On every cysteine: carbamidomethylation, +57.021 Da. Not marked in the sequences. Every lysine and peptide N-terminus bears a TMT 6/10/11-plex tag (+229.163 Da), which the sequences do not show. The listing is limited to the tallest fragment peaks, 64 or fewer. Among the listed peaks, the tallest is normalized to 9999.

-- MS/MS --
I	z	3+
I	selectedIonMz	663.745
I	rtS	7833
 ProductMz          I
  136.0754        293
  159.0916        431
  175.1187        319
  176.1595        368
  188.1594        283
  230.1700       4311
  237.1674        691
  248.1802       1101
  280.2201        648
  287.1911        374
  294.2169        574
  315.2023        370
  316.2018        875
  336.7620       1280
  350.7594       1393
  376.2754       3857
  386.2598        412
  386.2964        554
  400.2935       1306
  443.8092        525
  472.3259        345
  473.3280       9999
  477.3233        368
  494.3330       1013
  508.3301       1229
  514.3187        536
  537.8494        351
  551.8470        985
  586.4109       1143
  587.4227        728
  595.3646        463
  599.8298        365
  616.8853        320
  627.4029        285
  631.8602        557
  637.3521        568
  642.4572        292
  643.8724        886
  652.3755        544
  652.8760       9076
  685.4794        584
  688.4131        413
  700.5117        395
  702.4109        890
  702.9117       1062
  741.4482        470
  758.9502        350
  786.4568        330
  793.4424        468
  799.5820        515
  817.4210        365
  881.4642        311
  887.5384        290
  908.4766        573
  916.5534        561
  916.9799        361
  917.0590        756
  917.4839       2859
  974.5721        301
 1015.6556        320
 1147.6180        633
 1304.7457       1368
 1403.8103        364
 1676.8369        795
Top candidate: KLVSESSDVLPK (prob. 0.99)
Mods: only the fixed ones
Theoretical neutral mass: 1988.2126 Da
Share of listed intensity explained: 67%
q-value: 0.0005
From protein: Keratin, type II cytoskeletal 8 (KRT8, P05787)
Taxon: Homo sapiens
Order not fixed by the main ion series: none
Peak labels: 230.1700 (tag ion), 237.1674 (y2(2+)), 294.2169 (b1(2+)), 350.7594 (b2(2+)), 376.2754 (y1), 400.2935 (b3(2+)), 443.8092 (b4(2+)), 473.3280 (y2), 508.3301 (b5(2+)), 551.8470 (b6(2+)), 586.4109 (y3), 587.4227 (b1), 595.3646 (b7(2+)), 643.8724 (b8-H2O(2+)), 652.8760 (b8(2+)), 685.4794 (y4), 700.5117 (b2), 702.4109 (b9(2+)), 702.9117 (b9(2+) M+1), 758.9502 (b10(2+)), 799.5820 (b3), 887.5384 (y6), 974.5721 (y7), 1015.6556 (b5), 1304.7457 (b8), 1403.8103 (b9)

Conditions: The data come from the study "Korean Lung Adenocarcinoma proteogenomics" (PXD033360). The sample material stems from Homo sapiens. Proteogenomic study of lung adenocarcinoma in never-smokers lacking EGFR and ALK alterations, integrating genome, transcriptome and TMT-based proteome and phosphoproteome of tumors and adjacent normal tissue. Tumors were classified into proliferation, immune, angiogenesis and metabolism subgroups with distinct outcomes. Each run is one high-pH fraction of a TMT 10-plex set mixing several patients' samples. Conditions of this sample: material: lung tissue; clinical group: never-smoker lung adenocarcinoma without EGFR or ALK alteration; extract: tryptic peptides, high-pH reversed-phase fraction, global proteome; fraction: 12. Digestion of the proteins employed trypsin. Fragmentation: HCD; instrument: Q Exactive.